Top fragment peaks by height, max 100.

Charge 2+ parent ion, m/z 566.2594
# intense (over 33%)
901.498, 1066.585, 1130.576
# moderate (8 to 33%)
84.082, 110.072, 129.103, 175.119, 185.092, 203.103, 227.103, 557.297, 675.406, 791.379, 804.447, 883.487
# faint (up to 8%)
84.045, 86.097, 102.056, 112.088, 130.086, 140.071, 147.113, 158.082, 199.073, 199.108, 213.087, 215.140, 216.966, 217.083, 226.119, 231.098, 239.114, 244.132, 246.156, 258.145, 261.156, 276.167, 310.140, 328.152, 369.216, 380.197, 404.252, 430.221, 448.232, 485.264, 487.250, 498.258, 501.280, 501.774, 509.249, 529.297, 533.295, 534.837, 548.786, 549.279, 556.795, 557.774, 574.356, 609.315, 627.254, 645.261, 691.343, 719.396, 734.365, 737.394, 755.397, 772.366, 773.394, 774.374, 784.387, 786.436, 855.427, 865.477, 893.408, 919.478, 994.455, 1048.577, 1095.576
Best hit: HTSDGFPENK [0.90]
Modified residues: none; Calculated mass: 1130.4993 Da; Precursor error: +4.4 ppm; Explained intensity: 16%; Backbone bonds with an ion: 6 of 9; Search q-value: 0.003; Source protein: U3 small nucleolar RNA-associated protein 15 homolog (UTP15, Q8TED0); Order taken from the database: S3-D4, G5-F6, P7-E8
Interpreted peaks:
84.05 → Imm-E-H2O
84.08 → Imm-K-NH3
102.06 → Imm-E
110.07 → Imm-H
129.10 → y1-H2O
130.09 → y1-NH3
147.11 → y1
239.11 → b2
244.13 → y2-NH3
261.16 → y2
487.25 → y4
627.25 → b6-H2O
645.26 → b6
691.34 → y6
893.41 → y8
994.46 → y9

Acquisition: The sample was prepared from Homo sapiens. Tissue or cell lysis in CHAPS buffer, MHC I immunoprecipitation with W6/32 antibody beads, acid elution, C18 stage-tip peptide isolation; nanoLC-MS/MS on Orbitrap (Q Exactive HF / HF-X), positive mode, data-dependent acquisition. Conditions of this sample: extract: MHC class I immunoprecipitated peptides. The peptides were measured without protease digestion.